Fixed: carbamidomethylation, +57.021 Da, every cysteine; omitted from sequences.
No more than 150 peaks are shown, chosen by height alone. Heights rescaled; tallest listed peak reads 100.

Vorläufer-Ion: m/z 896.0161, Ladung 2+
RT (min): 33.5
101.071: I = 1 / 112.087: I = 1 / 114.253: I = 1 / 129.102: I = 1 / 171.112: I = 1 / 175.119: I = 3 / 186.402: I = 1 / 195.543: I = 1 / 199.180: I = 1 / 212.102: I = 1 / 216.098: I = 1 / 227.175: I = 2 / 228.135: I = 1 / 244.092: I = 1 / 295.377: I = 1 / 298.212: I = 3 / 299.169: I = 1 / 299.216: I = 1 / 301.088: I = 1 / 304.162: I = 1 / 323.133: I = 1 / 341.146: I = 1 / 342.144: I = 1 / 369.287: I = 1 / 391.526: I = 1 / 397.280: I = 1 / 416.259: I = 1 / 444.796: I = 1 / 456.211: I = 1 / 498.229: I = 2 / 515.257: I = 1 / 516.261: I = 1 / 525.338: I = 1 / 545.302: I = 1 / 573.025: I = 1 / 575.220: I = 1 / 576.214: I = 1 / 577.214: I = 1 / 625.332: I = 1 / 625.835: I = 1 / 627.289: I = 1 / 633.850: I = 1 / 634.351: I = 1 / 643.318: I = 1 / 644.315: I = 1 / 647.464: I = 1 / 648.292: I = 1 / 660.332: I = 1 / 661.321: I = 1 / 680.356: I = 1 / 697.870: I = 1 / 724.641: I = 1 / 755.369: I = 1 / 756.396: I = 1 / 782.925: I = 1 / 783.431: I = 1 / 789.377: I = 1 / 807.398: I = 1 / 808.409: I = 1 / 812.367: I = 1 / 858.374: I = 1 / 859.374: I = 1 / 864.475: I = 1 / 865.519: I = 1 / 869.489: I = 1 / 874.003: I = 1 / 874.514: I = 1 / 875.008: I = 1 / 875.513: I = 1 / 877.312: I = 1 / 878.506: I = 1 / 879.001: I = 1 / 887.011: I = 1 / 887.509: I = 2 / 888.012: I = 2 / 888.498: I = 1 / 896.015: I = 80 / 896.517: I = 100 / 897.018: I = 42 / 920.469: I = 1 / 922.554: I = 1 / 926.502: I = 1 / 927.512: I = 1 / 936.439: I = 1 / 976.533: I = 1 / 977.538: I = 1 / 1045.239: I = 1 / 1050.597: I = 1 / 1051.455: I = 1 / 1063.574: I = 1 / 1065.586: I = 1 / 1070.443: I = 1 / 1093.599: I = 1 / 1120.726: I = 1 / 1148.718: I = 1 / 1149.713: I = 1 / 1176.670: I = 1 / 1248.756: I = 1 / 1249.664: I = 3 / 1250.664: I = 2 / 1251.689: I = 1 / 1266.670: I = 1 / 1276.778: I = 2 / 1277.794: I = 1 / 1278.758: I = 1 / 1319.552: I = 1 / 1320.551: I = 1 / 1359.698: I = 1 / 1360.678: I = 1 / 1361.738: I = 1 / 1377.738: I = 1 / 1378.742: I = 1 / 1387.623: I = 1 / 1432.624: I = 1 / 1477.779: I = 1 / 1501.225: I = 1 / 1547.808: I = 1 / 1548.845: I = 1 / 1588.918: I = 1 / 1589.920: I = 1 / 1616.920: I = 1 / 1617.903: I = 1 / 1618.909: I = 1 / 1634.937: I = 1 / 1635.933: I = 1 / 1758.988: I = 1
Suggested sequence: LLAVQPSRGLIQPNER
Certainty: high
Calculated monoisotopic mass: 1790.0163 Da
Precursor error: +0.8 ppm
Explained intensity: 91%
Precursor neutral mass: 1790.018 Da
Order not fixed by the main ion series: P6-R8, P13-N14
Assigned peaks:
imm(Q)	101.071
imm(R-NH3)	112.087
int. AV	171.112
y(1)	175.119
a(2)	199.180
int. PN	212.102
int. NE-CO	216.098
b(2)	227.175
int. VQ	228.135
int. NE	244.092
b(3)	298.212
int. AVQ	299.169
b(3) iso1	299.216
y(2)	304.162
int. PNE-H2O	323.133
int. PNE	341.146
a(4)	369.287
b(4)	397.280
y(4)-NH3	498.229
y(4)	515.257
y(4) iso1	516.261
b(5)	525.338
y(11)-NH3 2+	625.332
y(11)-NH3 2+ iso1	625.835
y(11) 2+	633.850
y(11) 2+ iso1	634.351
y(5)	643.318
y(5) iso1	644.315
y(12) 2+	697.870
y(6)	756.396
y(14) 2+	782.925
y(14) 2+ iso1	783.431
b(8)	865.519
y(7)	869.489
p-H2O 2+	887.011
p-NH3 2+	887.509
p-NH3 2+ iso1	888.012
p 2+	896.015
p 2+ iso1	896.517
p 2+ iso2	897.018
b(9)	922.554
y(8)	926.502
y(8) iso1	927.512
y(9)-NH3	1065.586
a(11)	1120.726
b(11)	1148.718
b(11) iso1	1149.713
y(11)-NH3	1249.664
y(11)-NH3 iso1	1250.664
y(11)	1266.670
b(12)	1276.778
y(12)-NH3	1377.738
y(12)-NH3 iso1	1378.742
y(14)-NH3	1547.808
a(15)	1588.918
a(15) iso1	1589.920
b(15)	1616.920

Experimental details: Experimental condition: run type: standard. For these spectra the fragmentation method was HCD. Source: synthetic peptides.